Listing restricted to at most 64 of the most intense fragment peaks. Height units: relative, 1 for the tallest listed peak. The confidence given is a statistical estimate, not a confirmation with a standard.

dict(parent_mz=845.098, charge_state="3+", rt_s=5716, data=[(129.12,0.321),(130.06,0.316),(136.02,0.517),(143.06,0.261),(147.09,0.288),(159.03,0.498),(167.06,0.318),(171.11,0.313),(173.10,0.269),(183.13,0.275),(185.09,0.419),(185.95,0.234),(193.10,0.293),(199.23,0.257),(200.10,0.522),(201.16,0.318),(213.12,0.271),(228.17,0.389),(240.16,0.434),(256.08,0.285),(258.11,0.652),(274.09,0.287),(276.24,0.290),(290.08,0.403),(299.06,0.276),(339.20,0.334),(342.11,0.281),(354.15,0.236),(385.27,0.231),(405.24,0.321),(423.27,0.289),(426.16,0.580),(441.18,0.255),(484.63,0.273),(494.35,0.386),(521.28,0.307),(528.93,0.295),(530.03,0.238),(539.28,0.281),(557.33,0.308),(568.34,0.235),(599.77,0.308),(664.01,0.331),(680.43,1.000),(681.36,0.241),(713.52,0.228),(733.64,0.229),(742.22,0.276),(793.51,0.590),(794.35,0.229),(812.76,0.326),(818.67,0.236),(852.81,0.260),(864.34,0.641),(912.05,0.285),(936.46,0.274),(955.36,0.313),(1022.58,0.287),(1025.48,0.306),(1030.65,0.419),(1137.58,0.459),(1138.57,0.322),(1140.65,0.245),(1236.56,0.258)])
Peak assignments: 129.12 (y1-H2O), 147.09 (y1), 171.11 (b2), 258.11 (b3), 276.24 (y2), 494.35 (y4), 557.33 (b6), 599.77 (b15^2), 680.43 (y6), 681.36 (y6 iso1), 713.52 (a8), 793.51 (y7), 794.35 (y7 iso1), 1022.58 (y10), 1137.58 (y11), 1138.57 (y11 iso1), 1236.56 (y12)
Assignment: GISVSLPSAGGASGGVVDSAALGEFAEK
Conf.: 90%
Modifications: none | Molecular formula: C109H177N29O40 | Share of listed intensity explained: 30% | Species: Mycolicibacterium smegmatis | Precursor neutral mass: 2532.272 Da

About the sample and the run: Material from Mycolicibacterium smegmatis was analysed. Recorded for this sample: material: whole cells; medium: Middlebrook 7H9; time: mid-exponential phase (OD600 0.8); genotype: nagA deletion mutant. The peptides result from digestion with trypsin. Mass spectrometer: Orbitrap Fusion. MS2 resolution: low (0.5 m/z tolerance).